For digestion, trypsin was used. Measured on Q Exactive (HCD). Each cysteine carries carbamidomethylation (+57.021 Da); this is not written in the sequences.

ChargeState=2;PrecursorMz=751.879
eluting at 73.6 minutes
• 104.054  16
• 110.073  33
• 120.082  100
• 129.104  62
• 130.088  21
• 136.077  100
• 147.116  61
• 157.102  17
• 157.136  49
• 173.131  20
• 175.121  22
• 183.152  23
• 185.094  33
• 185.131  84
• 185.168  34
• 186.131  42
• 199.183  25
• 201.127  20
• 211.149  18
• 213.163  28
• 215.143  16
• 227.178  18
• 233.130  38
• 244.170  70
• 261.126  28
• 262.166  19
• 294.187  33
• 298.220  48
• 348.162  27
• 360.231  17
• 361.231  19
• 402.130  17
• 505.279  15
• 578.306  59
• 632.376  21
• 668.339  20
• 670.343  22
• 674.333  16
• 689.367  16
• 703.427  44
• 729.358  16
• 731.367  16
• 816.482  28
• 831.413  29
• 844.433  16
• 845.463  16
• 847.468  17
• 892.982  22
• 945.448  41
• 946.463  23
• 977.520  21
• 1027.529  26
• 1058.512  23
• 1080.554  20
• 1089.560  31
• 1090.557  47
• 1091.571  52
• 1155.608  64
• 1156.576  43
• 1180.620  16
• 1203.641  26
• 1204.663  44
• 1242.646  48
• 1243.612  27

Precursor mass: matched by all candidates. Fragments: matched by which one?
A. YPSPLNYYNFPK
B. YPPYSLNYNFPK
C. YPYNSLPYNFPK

A, i.e. YPSPLNYYNFPK.

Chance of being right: 0.99
Fragment ions:
120.082 → F immonium
129.104 → y(1)-H2O+
130.088 → y(1)-NH3+
136.077 → Y immonium
147.116 → y(1)+
233.130 → a(2)+
244.170 → y(2)+
261.126 → b(2)+
348.162 → b(3)+
505.279 → y(4)+
578.306 → y(9)++
668.339 → y(5)+
670.343 → y(11)++
831.413 → y(6)+
945.448 → y(7)+
1058.512 → y(8)+
1155.608 → y(9)+
1242.646 → y(10)+